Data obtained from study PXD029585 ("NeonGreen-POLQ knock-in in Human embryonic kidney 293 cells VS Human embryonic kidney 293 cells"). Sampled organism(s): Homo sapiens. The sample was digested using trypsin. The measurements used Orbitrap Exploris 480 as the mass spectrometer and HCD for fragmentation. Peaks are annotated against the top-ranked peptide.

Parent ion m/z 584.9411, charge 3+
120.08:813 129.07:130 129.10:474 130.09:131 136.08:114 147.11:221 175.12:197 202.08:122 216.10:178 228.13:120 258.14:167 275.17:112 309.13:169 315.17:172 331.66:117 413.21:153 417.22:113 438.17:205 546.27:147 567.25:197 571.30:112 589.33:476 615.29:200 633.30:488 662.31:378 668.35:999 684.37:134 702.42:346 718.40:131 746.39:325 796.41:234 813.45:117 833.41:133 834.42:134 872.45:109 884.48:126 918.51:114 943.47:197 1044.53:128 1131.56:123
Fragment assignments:
175.12,y1 +R
571.30,y5
668.35,y6 +P
796.41,y7 +Q
943.47,y8 +F
1044.53,y9 +T
1131.56,y10 +S
129.07,b2 +AG
228.13,b3 +V
315.17,b4 +S
120.08,immonium F
Peptide call: AGVSGCFSTFQPTTGHR
Conf.: 99%
Other candidates: none
PTMs: none | Formula: C75H113N23O24S | Precursor mass error: -2.0 ppm | Share of listed intensity explained: 36% | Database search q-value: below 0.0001 | Protein match: THAP domain-containing protein 11 (THAP11, Q96EK4) | Organism: Homo sapiens